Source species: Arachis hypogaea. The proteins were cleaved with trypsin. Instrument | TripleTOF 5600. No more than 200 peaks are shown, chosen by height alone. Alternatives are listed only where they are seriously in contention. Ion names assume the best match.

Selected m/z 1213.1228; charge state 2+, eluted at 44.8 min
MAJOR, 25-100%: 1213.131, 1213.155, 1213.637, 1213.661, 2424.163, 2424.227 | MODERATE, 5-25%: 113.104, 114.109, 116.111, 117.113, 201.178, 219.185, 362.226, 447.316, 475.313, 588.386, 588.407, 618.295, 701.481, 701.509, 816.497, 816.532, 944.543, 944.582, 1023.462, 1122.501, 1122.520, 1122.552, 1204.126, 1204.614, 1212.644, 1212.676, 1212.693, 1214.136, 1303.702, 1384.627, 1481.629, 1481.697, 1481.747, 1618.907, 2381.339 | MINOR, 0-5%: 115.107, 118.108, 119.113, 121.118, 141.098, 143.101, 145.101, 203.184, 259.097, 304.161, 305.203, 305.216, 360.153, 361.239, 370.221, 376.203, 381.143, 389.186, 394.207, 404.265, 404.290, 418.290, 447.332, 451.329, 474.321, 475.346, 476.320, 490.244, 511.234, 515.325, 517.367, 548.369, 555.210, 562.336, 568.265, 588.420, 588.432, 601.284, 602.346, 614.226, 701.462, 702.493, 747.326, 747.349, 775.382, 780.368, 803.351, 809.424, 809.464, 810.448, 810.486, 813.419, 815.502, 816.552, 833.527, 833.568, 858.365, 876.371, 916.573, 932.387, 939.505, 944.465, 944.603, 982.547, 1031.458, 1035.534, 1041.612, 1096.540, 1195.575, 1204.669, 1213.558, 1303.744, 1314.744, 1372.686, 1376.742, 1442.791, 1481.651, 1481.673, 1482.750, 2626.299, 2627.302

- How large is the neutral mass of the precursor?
  It comes to 2424.231 Da, via (m/z − 1.00728) × 2.

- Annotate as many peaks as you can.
  376.203 (y3); 490.244 (y4); 618.295 (y5); 747.349 (y6); 876.371 (y7); 1023.462 (y8); 1122.520 (y9); 1384.627 (y11); 1481.673 (y12); 475.313 (b2); 588.407 (b3); 701.481 (b4); 816.532 (b5); 944.582 (b6); 1041.612 (b7); 1303.702 (b9); 858.365 (y7-H2O); 447.316 (a2); 1204.126 (precursor-H2O(2+)); 1213.131 (precursor(2+)); 305.216 (intact tag); 113.104 (tag reporter); 114.109 (tag reporter); 115.107 (tag reporter); 116.111 (tag reporter); 117.113 (tag reporter); 118.108 (tag reporter); 119.113 (tag reporter); 121.118 (tag reporter); 476.320 (b2+i); 1213.637 (precursor(2+)+i); 1214.136 (precursor(2+)+2i)

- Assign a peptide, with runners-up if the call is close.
  [iTRAQ8plex]-GIIIDQPFDVFEEQNSNR [99%]

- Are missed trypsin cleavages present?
  The peptide contains none.